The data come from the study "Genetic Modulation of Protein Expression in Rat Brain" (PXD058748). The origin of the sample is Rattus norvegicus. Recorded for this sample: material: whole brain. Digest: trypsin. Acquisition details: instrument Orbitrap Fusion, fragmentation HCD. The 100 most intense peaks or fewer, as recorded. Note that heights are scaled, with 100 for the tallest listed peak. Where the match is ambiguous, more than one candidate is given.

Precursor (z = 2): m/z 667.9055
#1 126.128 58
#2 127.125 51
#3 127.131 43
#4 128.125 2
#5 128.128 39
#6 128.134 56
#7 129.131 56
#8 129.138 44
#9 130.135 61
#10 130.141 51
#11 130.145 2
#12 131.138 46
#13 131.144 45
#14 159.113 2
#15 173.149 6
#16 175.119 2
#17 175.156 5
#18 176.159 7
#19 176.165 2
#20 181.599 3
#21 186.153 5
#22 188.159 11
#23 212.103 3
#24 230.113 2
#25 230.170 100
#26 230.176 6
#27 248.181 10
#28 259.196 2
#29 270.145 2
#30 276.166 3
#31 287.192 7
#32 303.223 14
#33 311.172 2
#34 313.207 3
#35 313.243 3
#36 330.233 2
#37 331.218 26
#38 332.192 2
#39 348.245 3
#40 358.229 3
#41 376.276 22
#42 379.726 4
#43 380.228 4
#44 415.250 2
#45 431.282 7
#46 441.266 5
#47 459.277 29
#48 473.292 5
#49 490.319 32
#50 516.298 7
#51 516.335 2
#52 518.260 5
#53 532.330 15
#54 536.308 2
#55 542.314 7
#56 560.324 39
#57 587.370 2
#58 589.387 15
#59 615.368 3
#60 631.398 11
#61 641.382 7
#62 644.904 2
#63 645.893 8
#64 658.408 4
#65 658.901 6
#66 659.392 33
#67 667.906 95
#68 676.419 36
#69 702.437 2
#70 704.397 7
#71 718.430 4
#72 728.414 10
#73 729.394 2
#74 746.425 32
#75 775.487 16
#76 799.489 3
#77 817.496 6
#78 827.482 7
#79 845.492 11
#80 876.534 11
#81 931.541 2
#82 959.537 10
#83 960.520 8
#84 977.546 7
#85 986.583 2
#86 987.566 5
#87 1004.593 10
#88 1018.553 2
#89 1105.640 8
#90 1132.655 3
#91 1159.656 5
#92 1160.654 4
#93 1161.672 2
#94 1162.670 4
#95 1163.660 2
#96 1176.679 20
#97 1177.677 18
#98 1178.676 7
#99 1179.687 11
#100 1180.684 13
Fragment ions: 376.276 y1 | 490.319 y2 | 589.387 y3 | 676.419 y4 | 775.487 y5 | 876.534 y6 | 1004.593 y7 | 331.218 b1 | 459.277 b2 | 560.324 b3 | 659.392 b4 | 746.425 b5 | 845.492 b6 | 959.537 b7 | 473.292 y2-NH3 | 658.408 y4-H2O | 986.583 y7-H2O | 987.566 y7-NH3 | 441.266 b2-H2O | 542.314 b3-H2O | 641.382 b4-H2O | 728.414 b5-H2O | 729.394 b5-NH3 | 827.482 b6-H2O | 303.223 a1 | 431.282 a2 | 532.330 a3 | 631.398 a4 | 718.430 a5 | 817.496 a6 | 931.541 a7 | 658.901 precursor-H2O^2 | 667.906 precursor^2 | 212.103 internal QT-H2O | 230.113 internal QT | 230.170 cleaved tag | 126.128 reporter | 127.125 reporter | 127.131 reporter | 128.125 reporter | 128.128 reporter | 128.134 reporter | 129.131 reporter | 129.138 reporter | 130.135 reporter | 130.141 reporter | 130.145 reporter | 131.138 reporter | 131.144 reporter
ID: [TMT6plex]-TQTVSVNK[TMT6plex], confident
PTMs: a TMT 6/10/11-plex tag on the N-terminus and a TMT 6/10/11-plex tag on K8; Elemental formula: C52[13C]8H105N13[15N]2O18; Monoisotopic mass: 1333.7971 Da; Mass error: -0.5 ppm; Intensity explained: 82%; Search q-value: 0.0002; Protein match: Huntingtin interacting protein 1 (Hip1, A0A8I6GA90); Protein positions: 39-46; Observed mass: 1333.796 Da